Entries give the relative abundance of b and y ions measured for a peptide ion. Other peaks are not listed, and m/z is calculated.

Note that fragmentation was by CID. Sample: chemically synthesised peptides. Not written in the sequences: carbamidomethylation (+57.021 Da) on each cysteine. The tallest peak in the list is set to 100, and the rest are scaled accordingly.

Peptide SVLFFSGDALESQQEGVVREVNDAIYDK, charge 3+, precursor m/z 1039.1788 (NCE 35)
300.192	1	b3
419.701	2	y7++
425.203	3	y3
447.260	6	b4
469.235	1	y8++
538.287	2	y4
594.329	4	b5
609.324	8	y5
611.807	6	y10++
661.341	9	y11++
681.361	4	b6
710.875	2	y12++
724.351	2	y6
738.382	4	b7
739.386	18	y13++
803.907	9	y14++
838.394	5	y7
853.409	5	b8
867.936	6	y15++
924.446	5	b9
931.966	12	y16++
937.463	3	y8
975.482	48	y17++
1025.516	4	b19++
1066.505	4	y9
1090.037	3	b20++
1096.545	38	y19++
1132.064	12	y20++
1139.571	2	b21++
1166.573	6	b11
1189.577	25	y21++
1196.593	2	b22++
1218.088	76	y22++
1222.606	1	y10
1253.605	17	b12
1261.604	98	y23++
1289.625	4	b24++
1335.138	100	y24++
1381.663	2	b13
1408.672	45	y25++
1420.743	1	y12
1427.698	5	b26++
1465.214	6	y26++
1477.765	2	y13
1485.212	5	b27++
1509.722	1	b14

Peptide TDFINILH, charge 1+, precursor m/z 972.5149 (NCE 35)
364.150	7	b3
382.245	5	y3
477.234	9	b4
496.288	15	y4
591.277	25	b5
609.372	4	y5
704.361	100	b6
756.440	76	y6
817.445	53	b7

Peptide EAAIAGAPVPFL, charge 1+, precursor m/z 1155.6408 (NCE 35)
376.223	28	y3
456.245	2	b5
513.267	2	b6
572.344	83	y5
584.304	29	b7
643.381	7	y6
681.357	6	b8
700.403	18	y7
771.440	19	y8
780.425	100	b9
877.478	2	b10
884.524	9	y9
955.561	5	y10
1024.546	53	b11

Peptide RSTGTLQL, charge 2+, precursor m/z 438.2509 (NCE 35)
132.102	9	y1
244.140	4	b2
260.160	17	y2
308.674	23	b6++
345.188	2	b3
373.245	100	y3
402.210	2	b4
503.257	18	b5
616.341	48	b6
632.361	2	y6
744.400	59	b7